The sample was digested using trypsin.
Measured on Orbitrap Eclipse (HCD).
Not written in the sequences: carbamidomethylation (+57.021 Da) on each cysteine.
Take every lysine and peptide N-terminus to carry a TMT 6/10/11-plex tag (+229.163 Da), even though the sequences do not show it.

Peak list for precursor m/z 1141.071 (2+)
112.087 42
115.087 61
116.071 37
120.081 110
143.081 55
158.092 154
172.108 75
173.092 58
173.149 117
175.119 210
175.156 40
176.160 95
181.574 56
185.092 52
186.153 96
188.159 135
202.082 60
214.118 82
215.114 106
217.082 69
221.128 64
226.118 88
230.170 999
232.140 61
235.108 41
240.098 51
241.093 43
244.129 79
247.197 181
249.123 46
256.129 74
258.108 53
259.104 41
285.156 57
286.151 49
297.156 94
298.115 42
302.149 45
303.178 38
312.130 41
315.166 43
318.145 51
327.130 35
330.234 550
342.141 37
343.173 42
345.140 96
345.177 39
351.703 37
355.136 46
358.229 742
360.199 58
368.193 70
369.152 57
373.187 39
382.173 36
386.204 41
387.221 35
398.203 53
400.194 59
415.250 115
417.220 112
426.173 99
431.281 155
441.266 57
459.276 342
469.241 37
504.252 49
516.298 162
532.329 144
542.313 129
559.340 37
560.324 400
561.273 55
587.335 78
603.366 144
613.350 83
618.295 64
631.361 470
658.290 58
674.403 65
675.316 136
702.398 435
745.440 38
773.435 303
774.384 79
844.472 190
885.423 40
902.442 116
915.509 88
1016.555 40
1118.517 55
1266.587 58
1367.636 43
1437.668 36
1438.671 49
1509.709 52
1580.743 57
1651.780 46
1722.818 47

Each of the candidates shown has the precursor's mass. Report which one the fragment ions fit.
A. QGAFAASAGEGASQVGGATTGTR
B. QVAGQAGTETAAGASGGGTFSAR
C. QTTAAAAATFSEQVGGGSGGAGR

QTTAAAAATFSEQVGGGSGGAGR, labeled C. b and y ion matches: 3 for A, 2 for B and 22 for C.

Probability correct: 99%
Labelled peaks:
  230.170 cleaved tag
  358.229 b1
  330.234 a1
  631.361 b4
  702.398 b5
  560.324 b3
  459.276 b2
  773.435 b6
  175.119 y1
  844.472 b7
  431.281 a2
  158.092 y1-NH3
  532.329 a3
  603.366 a4
  675.316 y9
  542.313 b3-H2O
  902.442 y11
  417.220 y5
  120.081 immonium F
  215.114 y2-NH3
  345.140 internal-SEQ
  915.509 b8
  226.118 internal-TAA-H2O
  613.350 b4-H2O
  214.118 internal-AAA
  774.384 y10
  244.129 internal-TAA
  217.082 internal-SE
  674.403 a5
  618.295 y8
  221.128 internal-TF-CO
  232.140 y2
  115.087 internal-AA-CO
  202.082 internal-GGS
  400.194 y5-NH3
  658.290 y9-NH3
  173.092 internal-TA
  360.199 y4
  441.266 b2-H2O
  285.156 internal-QVG
  561.273 y7
  143.081 internal-AA
  1118.517 y13
  258.108 internal-EQ
  240.098 internal-EQ-H2O
  504.252 y6
  286.151 y3-NH3
  1438.671 y16 isotope
  249.123 internal-TF
  315.166 internal-TAAA
  343.173 y4-NH3
  112.087 immonium R-NH3
  259.104 internal-GGGS
  235.108 internal-FS
  885.423 y11-NH3
  1016.555 b9
  345.177 internal-TTAA
  303.178 y3
  745.440 a6
  1437.668 y16
  327.130 internal-SEQ-H2O